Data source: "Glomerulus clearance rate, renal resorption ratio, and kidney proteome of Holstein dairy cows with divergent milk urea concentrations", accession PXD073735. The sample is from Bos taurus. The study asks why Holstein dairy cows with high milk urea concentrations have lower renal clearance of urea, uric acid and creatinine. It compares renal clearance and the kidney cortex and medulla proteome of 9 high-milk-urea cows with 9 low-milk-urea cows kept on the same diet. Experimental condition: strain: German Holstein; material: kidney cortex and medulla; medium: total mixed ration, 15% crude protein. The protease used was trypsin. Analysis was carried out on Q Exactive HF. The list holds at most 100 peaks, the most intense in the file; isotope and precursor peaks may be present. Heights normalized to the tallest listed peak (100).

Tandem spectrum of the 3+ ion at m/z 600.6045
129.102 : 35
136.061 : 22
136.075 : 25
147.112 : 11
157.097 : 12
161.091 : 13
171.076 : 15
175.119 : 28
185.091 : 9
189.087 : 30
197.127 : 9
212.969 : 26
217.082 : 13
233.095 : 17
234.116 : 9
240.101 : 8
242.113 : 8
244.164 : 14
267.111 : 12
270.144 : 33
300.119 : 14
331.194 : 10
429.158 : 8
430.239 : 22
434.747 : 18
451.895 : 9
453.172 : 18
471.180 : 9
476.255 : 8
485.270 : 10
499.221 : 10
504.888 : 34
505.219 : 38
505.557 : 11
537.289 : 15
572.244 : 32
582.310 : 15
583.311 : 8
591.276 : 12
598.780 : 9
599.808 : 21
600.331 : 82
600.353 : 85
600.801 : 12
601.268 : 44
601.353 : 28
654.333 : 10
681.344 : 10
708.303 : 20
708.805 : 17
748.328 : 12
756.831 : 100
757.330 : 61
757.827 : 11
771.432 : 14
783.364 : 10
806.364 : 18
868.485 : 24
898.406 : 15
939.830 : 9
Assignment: TSVPSDESVEN[Deamidated]HSPASR (85%); else anything else (15%)
PTMs: deamidation on N11
Formula: C72H114N22O32
Calculated mass: 1798.7970 Da
Explained intensity: 40%
Bond coverage: 7 of 16
From protein: Protein sel-1 homolog 1 (SEL1L, F1MGJ5)
Fragment matches: 161.09 is a2, 171.08 is b2-H2O, 175.12 is y1, 189.09 is b2, 270.14 is b3-H2O, 300.12 is internal PSD, 429.16 is internal PSDE, 430.24 is y4, 504.89 is y14+++, 505.22 is y14+++ 13C, 505.56 is y14+++ 13C2, 654.33 is y6, 708.30 is y13++, 708.81 is y13++ 13C, 756.83 is y14++, 757.33 is y14++ 13C, 757.83 is y14++ 13C2, 806.36 is y15++, 898.41 is y8